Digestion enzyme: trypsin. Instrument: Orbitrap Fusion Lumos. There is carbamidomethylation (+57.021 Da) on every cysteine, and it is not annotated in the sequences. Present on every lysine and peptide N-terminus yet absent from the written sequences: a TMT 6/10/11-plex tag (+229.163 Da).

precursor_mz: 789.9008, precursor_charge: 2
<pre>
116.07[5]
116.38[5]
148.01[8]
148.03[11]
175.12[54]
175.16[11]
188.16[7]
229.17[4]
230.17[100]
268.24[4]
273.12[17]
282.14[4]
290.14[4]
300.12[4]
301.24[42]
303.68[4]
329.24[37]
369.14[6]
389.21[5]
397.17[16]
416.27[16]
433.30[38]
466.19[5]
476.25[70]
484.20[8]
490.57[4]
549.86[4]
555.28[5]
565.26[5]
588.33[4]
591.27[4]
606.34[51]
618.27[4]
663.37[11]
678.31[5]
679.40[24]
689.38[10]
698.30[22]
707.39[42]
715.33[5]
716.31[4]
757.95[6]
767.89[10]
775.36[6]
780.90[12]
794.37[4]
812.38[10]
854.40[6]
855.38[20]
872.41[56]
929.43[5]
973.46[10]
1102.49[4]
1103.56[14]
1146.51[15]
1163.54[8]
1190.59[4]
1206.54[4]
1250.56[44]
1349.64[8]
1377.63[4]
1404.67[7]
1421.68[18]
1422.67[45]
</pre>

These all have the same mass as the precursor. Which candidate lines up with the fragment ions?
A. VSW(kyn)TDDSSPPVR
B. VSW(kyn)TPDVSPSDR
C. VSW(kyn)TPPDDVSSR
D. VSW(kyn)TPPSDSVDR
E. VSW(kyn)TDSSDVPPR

D; VSW(kyn)TPPSDSVDR. Ion types: b and y; matched: 10 for A, 12 for B, 12 for C, 18 for D and 10 for E.

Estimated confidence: 90%
Identified fragments: 175.12: y_1+, 230.17: whole tag, 273.12: y_2-NH3+, 282.14: internal PPS, 290.14: y_2+, 300.12: internal PSD, 301.24: a_1+, 329.24: b_1+, 389.21: y_3+, 397.17: internal PPSD, 416.27: b_2+, 476.25: y_4+, 484.20: internal PPSDS, 588.33: b_3-H2O+, 591.27: y_5+, 606.34: b_3+, 678.31: y_6+, 679.40: a_4+, 689.38: b_4-H2O+, 707.39: b_4+, 775.36: y_7+, 780.90: prec-H2O++, 854.40: y_8-H2O+, 855.38: y_8-NH3+, 872.41: y_8+, 973.46: y_9+, 1103.56: b_8+, 1146.51: y_10-NH3+, 1163.54: y_10+, 1190.59: b_9+, 1250.56: y_11+, 1404.67: b_11+